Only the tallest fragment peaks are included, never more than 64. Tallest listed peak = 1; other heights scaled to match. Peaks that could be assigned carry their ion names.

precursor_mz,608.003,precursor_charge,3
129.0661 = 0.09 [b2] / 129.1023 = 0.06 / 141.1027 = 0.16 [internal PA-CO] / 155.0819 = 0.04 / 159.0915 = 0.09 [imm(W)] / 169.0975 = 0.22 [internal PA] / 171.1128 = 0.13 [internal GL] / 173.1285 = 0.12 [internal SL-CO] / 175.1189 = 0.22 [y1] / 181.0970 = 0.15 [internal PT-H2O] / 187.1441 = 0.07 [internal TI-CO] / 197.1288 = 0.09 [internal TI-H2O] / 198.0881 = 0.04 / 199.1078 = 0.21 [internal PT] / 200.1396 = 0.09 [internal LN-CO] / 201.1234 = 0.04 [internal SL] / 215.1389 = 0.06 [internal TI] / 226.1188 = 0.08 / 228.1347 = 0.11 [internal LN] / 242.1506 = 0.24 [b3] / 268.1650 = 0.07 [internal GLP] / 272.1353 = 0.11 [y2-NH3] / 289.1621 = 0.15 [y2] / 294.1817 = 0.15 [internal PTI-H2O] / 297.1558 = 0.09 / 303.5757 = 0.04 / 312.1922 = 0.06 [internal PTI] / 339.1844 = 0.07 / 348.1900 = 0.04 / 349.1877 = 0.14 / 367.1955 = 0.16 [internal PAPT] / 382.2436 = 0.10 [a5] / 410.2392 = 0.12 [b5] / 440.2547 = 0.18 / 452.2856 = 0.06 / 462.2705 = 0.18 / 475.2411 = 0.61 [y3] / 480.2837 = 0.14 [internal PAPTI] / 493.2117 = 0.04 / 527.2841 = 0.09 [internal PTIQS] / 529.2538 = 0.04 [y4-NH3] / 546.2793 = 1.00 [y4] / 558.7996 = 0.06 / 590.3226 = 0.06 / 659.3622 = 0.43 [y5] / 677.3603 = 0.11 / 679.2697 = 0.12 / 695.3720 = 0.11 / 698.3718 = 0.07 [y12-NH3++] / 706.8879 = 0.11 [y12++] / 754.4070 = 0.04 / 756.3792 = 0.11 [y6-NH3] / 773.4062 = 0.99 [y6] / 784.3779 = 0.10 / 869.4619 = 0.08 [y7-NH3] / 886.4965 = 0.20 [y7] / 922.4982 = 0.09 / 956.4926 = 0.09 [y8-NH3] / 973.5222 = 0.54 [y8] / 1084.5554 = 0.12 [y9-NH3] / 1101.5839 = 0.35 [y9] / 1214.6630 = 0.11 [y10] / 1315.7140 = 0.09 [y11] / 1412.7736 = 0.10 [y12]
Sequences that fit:
- AGLPAPTIQSLNLAWNR | 99%
PTMs: none | Calculated mass: 1820.9897 Da | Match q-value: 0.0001 | From protein: Tsukushi (TSKU, Q8WUA8) | Position in protein: 179-195 | Neutral mass: 1820.987 Da | Residues the ladder does not order: A1-G2, P4-A5

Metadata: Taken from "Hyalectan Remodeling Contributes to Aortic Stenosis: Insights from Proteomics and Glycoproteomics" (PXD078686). Sample from Homo sapiens. Sample details: material: aortic valve leaflet; extract: 4 M guanidine hydrochloride extract (core matrisome), deglycosylated. The enzyme used for digestion was trypsin. Spectra were acquired by HCD fragmentation; the instrument was Q Exactive HF.